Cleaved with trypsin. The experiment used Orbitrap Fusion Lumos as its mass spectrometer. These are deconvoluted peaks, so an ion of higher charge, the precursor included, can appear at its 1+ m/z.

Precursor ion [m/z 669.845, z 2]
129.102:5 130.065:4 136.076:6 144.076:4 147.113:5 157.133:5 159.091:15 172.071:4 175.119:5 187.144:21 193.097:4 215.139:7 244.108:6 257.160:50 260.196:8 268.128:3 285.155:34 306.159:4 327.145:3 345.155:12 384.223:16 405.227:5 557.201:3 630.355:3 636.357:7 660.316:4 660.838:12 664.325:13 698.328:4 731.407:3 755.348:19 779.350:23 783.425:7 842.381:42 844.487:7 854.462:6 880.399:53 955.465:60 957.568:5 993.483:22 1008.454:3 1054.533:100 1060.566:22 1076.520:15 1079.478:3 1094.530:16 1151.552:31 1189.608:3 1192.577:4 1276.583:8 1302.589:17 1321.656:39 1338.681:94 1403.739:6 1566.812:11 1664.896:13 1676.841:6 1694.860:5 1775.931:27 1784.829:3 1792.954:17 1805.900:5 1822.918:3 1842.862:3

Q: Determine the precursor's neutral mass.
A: (m/z − 1.00728) × 2 = 1337.675 Da.

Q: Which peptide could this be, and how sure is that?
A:
1. [+57.0215]-NIVLSGGSTMFR, 85%
2. other, 15%

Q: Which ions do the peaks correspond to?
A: 144.076 a1, 172.071 b1, 175.119 y1, 257.160 a2, 268.128 b2-NH3, 285.155 b2, 384.223 b3, 660.838 prec-H2O²⁺, 698.328 y6, 755.348 y7, 842.381 y8, 955.465 y9, 1054.533 y10, 1338.681 prec

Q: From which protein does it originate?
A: Actin-related protein 3 (Actr3, Q99JY9), residues 318 to 329.

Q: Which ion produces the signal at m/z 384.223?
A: Ion b3 is the peak at m/z 384.223: the first 3 residues (NIV), charge 1+.